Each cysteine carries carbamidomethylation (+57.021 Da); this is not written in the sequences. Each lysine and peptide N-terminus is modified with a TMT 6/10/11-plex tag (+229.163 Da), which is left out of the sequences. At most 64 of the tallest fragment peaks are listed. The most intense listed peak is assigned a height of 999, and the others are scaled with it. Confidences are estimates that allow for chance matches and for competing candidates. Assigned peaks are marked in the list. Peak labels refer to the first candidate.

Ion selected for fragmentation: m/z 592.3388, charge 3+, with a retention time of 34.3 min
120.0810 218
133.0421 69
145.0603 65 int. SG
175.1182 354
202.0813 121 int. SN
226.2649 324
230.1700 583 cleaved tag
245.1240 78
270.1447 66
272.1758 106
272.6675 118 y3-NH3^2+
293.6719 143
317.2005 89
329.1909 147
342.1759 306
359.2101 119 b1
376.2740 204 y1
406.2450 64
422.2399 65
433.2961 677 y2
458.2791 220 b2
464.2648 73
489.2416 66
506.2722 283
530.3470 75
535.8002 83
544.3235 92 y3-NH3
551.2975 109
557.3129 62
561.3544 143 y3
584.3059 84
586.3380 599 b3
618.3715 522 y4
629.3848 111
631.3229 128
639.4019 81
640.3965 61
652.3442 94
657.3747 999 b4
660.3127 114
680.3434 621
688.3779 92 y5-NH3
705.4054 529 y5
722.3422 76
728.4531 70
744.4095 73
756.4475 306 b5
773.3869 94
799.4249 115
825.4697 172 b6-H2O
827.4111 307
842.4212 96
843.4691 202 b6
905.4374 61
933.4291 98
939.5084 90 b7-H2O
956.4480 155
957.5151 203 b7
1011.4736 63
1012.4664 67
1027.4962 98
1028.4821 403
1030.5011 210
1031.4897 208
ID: EVQAVSNLSGQGK
P(correct): 0.99
Other candidates: none
Elemental formula: C70[13C]8H133N19[15N]2O25
Calculated mass: 1773.9991 Da
Precursor mass error: -2.5 ppm
Matched intensity: 49%
Protein: Protein BANP (BANP, Q8N9N5)
Taxon: Homo sapiens
Precursor neutral mass: 1773.995 Da
Stretches of unproven order: none

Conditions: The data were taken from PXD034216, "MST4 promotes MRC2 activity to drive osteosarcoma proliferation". Taxonomy: Homo sapiens. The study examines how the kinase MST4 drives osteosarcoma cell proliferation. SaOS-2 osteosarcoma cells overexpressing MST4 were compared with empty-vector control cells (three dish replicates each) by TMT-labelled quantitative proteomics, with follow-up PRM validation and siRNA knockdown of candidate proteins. Sample conditions: strain: SaOS-2; material: osteosarcoma cells; tmt mix: MST4 overexpression and empty vector control, three replicates each. The digest was prepared with trypsin. Mass spectrometer Orbitrap Fusion, fragmentation HCD.